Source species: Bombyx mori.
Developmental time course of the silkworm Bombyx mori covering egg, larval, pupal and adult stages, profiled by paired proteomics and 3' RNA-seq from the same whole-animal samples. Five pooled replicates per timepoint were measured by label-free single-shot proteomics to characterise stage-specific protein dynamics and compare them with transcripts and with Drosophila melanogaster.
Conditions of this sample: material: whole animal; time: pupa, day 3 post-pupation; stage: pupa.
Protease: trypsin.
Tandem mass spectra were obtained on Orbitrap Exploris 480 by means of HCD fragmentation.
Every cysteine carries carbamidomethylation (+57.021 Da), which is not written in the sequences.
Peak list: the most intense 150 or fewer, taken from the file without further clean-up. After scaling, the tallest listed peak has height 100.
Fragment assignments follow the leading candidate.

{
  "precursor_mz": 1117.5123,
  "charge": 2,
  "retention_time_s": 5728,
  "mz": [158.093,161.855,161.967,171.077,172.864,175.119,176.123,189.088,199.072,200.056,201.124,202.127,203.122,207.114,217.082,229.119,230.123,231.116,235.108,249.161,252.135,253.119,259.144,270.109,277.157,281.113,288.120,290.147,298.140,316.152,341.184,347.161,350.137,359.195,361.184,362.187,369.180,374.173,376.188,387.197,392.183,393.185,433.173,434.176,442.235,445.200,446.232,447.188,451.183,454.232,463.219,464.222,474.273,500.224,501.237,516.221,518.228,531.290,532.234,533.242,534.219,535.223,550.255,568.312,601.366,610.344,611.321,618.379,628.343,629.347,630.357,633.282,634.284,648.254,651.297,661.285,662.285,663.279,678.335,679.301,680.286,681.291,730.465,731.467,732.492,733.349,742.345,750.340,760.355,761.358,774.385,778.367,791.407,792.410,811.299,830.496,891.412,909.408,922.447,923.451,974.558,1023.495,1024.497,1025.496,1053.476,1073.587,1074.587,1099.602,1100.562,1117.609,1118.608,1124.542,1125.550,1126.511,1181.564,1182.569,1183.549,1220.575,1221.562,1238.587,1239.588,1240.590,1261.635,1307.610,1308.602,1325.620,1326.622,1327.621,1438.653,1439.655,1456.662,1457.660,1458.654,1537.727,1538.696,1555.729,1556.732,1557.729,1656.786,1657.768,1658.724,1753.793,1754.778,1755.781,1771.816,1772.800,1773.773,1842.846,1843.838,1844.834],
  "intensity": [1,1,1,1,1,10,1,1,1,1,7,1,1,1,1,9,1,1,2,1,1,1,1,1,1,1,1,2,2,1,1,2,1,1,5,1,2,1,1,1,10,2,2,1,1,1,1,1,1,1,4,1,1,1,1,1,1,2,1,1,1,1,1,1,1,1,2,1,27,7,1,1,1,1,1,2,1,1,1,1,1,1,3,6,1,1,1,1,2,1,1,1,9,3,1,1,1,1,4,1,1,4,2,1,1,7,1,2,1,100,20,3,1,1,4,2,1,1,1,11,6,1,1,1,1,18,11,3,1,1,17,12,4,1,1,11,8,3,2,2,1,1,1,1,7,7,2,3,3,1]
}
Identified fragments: y1-NH3 = 158.09 | y1 = 175.12 | y1 isotope = 176.12 | N[+0.9840]T-CO internal = 189.09 | N[+0.9840]T-H2O internal = 199.07 | a2 = 201.12 | a2 isotope = 202.13 | VM-CO internal = 203.12 | YA-CO internal = 207.11 | N[+0.9840]T internal = 217.08 | b2 = 229.12 | b2 isotope = 230.12 | VM internal = 231.12 | YA internal = 235.11 | LY-CO internal = 249.16 | AN[+0.9840]T-H2O internal = 270.11 | LY internal = 277.16 | AN[+0.9840]T internal = 288.12 | y2 = 290.15 | N[+0.9840]TV-H2O internal = 298.14 | N[+0.9840]TV internal = 316.15 | YAN[+0.9840] internal = 350.14 | y3 = 361.18 | y3 isotope = 362.19 | b3-H2O = 374.17 | b3 = 392.18 | b3 isotope = 393.19 | YAN[+0.9840]T internal = 451.18 | PGIAD internal = 454.23 | b4 = 463.22 | b4 isotope = 464.22 | y4 = 474.27 | y5 = 531.29 | y6-NH3 = 611.32 | y6 = 628.34 | y6 isotope = 629.35 | a6 = 651.30 | b6-H2O = 661.29 | b6-H2O isotope = 662.29 | b6 = 679.30 | b7-H2O = 760.36 | b7-H2O isotope = 761.36 | y7-NH3 = 774.39 | b7 = 778.37 | y7 = 791.41 | y7 isotope = 792.41 | b8 = 909.41 | y8 = 922.45 | y8 isotope = 923.45 | y9 = 1023.50 | y9 isotope = 1024.50 | y9 2nd isotope = 1025.50 | y10 = 1124.54 | y10 isotope = 1125.55 | y11 = 1181.56 | y11 isotope = 1182.57 | y12-H2O = 1220.58 | y12-NH3 = 1221.56 | y12 = 1238.59 | y12 isotope = 1239.59 | y12 2nd isotope = 1240.59 | y13-H2O = 1307.61 | y13-H2O isotope = 1308.60 | y13 = 1325.62 | y13 isotope = 1326.62 | y13 2nd isotope = 1327.62 | y14-H2O = 1438.65 | y14-H2O isotope = 1439.66 | y14 = 1456.66 | y14 isotope = 1457.66 | y14 2nd isotope = 1458.65 | y15-H2O = 1537.73 | y15-NH3 = 1538.70 | y15 = 1555.73 | y15 isotope = 1556.73 | y15 2nd isotope = 1557.73 | y16 = 1656.79 | y17-H2O = 1753.79 | y17-NH3 = 1754.78 | y17-NH3 isotope = 1755.78 | y17 = 1771.82 | y18 = 1842.85 | y18 isotope = 1843.84 | y18 2nd isotope = 1844.83
Rank 1: DLYAN[+0.9840]TVMSGGTTMYPGIADR
How sure: 95%
Runners-up: n/a
Molecular formula: C95H148N24O34S2
Calculated mass: 2233.0031 Da
Error: +3.1 ppm
Bonds covered: 19 of 20
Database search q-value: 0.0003
Protein match: Actin, muscle-type A1 (P07836)
Position in protein: 293-313
Taxon: Bombyx mori
Measured neutral mass: 2233.010 Da
Order not shown by the fragments: D1-L2